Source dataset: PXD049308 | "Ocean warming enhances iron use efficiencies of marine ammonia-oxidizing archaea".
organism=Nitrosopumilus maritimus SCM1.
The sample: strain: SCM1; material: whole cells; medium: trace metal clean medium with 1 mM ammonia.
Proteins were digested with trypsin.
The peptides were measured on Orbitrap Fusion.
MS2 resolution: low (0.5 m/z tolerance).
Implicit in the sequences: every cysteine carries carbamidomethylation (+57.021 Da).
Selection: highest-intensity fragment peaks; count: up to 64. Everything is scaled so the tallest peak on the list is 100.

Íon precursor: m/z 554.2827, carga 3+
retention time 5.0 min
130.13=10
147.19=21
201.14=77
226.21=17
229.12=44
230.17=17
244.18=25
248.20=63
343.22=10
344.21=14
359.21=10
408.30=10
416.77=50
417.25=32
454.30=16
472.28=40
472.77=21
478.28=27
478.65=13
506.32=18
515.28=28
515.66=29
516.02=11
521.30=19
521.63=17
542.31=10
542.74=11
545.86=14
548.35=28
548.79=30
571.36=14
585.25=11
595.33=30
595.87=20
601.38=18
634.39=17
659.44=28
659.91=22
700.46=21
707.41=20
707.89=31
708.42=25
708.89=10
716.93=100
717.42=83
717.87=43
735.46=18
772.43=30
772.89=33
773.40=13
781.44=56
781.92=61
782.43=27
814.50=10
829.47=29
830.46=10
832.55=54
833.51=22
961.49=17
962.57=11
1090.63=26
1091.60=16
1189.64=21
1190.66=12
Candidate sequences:
1. VEDKVEEPTKEETK: 99%
Mods: none | Chemical formula: C70H117N17O29 | Calculated monoisotopic mass: 1659.8203 Da | Error: +3.6 ppm | Protein: Large ribosomal subunit protein eL31 (rpl31e, A9A1I0) | Position in protein: 101-114 | Order not fixed by the main ion series: none
Assigned peaks: 147.19 [y1], 248.20 [y2], 506.32 [y4], 634.39 [y5], 735.46 [y6], 832.55 [y7], 416.77 [y7++], 961.49 [y8], 1090.63 [y9], 545.86 [y9++], 1189.64 [y10], 595.33 [y10++], 659.44 [y11++], 716.93 [y12++], 478.65 [y12+++], 781.44 [y13++], 521.63 [y13+++], 229.12 [b2], 344.21 [b3], 472.28 [b4], 571.36 [b5], 700.46 [b6], 829.47 [b7], 707.41 [b12++], 130.13 [y1-NH3], 359.21 [y3-H2O], 814.50 [y7-H2O], 454.30 [b4-H2O], 201.14 [a2], 548.35 [prec-H2O+++], 830.46 [b7 iso1], 833.51 [y7 iso1], 962.57 [y8 iso1], 1091.60 [y9 iso1], 1190.66 [y10 iso1]